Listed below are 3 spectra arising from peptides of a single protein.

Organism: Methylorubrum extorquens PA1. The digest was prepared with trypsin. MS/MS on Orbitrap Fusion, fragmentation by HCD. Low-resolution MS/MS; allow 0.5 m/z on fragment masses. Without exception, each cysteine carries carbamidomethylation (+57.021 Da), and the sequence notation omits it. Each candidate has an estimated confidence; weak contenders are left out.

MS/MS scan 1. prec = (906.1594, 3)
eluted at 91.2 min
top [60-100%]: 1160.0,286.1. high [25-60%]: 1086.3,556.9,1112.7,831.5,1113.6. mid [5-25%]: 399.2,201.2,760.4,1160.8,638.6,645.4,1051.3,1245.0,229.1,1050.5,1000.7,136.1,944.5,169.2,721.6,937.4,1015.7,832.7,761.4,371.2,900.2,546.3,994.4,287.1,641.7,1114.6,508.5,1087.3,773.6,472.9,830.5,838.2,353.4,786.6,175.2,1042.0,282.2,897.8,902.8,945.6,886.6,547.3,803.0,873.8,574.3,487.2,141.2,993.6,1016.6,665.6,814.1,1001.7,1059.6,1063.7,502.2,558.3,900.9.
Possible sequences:
  DLGLFANLRPAICYPALADASALKR 99%
Fragment ions: 175.2 -> y1; 487.2 -> y4; 574.3 -> y5; 645.4 -> y6; 760.4 -> y7; 831.5 -> y8; 944.5 -> y9; 472.9 -> y9(2+); 1015.7 -> y10; 508.5 -> y10(2+); 1112.7 -> y11; 556.9 -> y11(2+); 638.6 -> y12(2+); 937.4 -> y17(2+); 993.6 -> y18(2+); 1050.5 -> y19(2+); 1086.3 -> y20(2+); 1160.0 -> y21(2+); 773.6 -> y21(3+); 1245.0 -> y23(2+); 830.5 -> y23(3+); 229.1 -> b2; 286.1 -> b3; 399.2 -> b4; 546.3 -> b5; 1000.7 -> b9; 641.7 -> b12(2+); 721.6 -> b13(2+); 803.0 -> b14(2+); 900.2 -> prec-18(3+); 136.1 -> imm Y; 761.4 -> y7+i; 945.6 -> y9+i; 1001.7 -> b9+i; 1016.6 -> y10+i; 1113.6 -> y11+i

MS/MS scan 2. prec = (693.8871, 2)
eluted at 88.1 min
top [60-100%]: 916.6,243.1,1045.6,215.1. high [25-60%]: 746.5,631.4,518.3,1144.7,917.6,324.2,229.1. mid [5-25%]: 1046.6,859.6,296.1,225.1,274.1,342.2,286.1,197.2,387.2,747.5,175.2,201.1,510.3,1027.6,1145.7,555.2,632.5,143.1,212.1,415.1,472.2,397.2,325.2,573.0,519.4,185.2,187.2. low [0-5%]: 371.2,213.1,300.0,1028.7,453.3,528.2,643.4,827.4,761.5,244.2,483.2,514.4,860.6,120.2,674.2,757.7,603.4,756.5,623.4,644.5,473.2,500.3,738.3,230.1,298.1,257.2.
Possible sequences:
  ELVEGLDIMIVR 99%
Fragment ions: 175.2 -> y1; 274.1 -> y2; 387.2 -> y3; 518.3 -> y4; 631.4 -> y5; 746.5 -> y6; 859.6 -> y7; 916.6 -> y8; 1045.6 -> y9; 1144.7 -> y10; 573.0 -> y10(2+); 243.1 -> b2; 342.2 -> b3; 528.2 -> b5; 756.5 -> b7; 257.2 -> y2-17; 1027.6 -> y9-18; 225.1 -> b2-18; 324.2 -> b3-18; 453.3 -> b4-18; 510.3 -> b5-18; 623.4 -> b6-18; 215.1 -> a2; 519.4 -> y4+i; 632.5 -> y5+i; 747.5 -> y6+i; 860.6 -> y7+i; 917.6 -> y8+i; 1046.6 -> y9+i; 1145.7 -> y10+i

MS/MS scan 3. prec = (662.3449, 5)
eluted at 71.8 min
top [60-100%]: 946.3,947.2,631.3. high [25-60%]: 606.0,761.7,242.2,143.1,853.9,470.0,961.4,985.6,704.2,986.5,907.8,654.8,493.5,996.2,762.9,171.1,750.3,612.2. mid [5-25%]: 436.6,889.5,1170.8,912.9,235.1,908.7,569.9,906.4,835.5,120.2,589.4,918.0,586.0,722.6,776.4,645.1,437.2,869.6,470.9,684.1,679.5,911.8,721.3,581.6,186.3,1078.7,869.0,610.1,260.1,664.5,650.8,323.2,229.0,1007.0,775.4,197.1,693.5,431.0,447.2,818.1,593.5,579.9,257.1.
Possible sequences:
  AGLADFETERDLVGGAAIDVHGKPLADETLAR 99%
Fragment ions: 589.4 -> y5; 775.4 -> y7; 985.6 -> y9; 493.5 -> y9(2+); 1170.8 -> y11; 586.0 -> y11(2+); 761.7 -> y14(2+); 818.1 -> y15(2+); 853.9 -> y16(2+); 918.0 -> y18(2+); 612.2 -> y18(3+); 946.3 -> y19(2+); 631.3 -> y19(3+); 242.2 -> b3; 704.2 -> y6 or b7; 869.0 -> y25(3+) or b26(3+); 120.2 -> imm F

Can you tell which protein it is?
3-isopropylmalate dehydrogenase (leuB, A0AAX3WA53).

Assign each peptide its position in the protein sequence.
AGLADFETERDLVGGAAIDVHGKPLADETLAR (32-63), DLGLFANLRPAICYPALADASALKR (99-123), ELVEGLDIMIVR (124-135).

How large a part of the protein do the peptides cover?
They cover 19% of the protein, 69 of its 369 residues.